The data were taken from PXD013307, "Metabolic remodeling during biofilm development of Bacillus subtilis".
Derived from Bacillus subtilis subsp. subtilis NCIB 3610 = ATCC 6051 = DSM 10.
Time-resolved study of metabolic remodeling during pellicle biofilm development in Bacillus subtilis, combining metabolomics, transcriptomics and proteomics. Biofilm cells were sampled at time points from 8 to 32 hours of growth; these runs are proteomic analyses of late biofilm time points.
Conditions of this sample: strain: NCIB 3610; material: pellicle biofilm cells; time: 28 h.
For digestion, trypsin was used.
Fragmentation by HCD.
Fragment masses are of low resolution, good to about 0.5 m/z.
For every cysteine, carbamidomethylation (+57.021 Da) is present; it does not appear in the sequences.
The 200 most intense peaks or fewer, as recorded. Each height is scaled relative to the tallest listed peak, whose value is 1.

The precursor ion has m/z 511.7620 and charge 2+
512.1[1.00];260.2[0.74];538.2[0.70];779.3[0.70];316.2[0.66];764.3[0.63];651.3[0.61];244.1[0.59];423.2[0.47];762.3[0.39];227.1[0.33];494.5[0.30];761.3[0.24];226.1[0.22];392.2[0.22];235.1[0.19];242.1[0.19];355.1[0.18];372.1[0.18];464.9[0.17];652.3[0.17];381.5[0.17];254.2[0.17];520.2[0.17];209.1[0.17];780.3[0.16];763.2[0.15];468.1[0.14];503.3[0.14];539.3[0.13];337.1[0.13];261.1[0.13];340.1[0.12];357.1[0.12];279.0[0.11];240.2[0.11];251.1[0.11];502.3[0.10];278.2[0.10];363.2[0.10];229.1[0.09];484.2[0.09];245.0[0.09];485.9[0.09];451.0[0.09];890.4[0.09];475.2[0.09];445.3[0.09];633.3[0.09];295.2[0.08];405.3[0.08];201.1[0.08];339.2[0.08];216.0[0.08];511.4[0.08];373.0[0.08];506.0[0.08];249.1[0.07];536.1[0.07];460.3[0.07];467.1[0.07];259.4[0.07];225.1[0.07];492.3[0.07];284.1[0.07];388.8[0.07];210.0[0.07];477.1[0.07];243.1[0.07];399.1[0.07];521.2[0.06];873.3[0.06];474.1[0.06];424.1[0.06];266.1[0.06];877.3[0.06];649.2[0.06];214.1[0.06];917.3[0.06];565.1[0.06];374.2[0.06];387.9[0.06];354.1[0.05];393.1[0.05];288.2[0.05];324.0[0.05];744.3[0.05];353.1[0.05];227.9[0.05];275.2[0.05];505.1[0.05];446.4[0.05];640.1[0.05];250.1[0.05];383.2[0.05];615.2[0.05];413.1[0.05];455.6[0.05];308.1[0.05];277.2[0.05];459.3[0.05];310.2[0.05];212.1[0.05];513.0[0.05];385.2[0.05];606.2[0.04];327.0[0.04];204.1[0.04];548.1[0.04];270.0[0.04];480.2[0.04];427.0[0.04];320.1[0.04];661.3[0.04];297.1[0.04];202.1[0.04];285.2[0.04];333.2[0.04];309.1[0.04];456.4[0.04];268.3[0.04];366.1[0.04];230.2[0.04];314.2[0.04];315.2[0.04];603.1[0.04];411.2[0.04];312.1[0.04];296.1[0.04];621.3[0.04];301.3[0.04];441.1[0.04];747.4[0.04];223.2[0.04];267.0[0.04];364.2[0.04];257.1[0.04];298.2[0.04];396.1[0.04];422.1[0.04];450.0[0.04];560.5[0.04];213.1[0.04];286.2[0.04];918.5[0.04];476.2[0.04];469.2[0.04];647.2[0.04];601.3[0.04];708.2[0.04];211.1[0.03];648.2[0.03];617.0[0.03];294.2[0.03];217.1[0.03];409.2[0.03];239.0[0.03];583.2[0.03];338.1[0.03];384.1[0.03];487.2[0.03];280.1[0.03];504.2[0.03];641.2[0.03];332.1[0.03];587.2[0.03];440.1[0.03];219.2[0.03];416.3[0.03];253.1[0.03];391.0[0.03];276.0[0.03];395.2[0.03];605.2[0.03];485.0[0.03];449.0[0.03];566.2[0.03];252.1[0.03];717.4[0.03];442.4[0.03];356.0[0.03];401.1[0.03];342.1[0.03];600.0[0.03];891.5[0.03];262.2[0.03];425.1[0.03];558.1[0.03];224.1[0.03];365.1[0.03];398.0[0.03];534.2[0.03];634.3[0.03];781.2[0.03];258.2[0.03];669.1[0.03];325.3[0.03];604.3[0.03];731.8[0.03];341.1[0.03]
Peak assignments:
y2 +LK	260.2
y3 +Y	423.2
y4 +D	538.2
y5 +I	651.3
y6 +Q	779.3
b2 +DQ	244.1
b3 +Q	372.1
y2-18	242.1
y3-18	405.3
y4-18	520.2
b2-18	226.1
b2-17	227.1
b3-18	354.1
b3-17	355.1
b5-17	583.2
a2	216.0
b3-17 isotope	356.0
y3 isotope	424.1
y4 isotope	539.3
y5 isotope	652.3
y6 isotope	780.3
Candidate: DQQIDYLK [near certain, 99%]
Mods: none | Formula: C45H71N11O16 | Share of listed intensity explained: 31% | Bonds covered: 5 of 7 | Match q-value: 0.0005 | Protein's organism: Bacillus subtilis | Precursor neutral mass: 1021.509 Da | Residues the ladder does not order: D1-Q2, L7-K8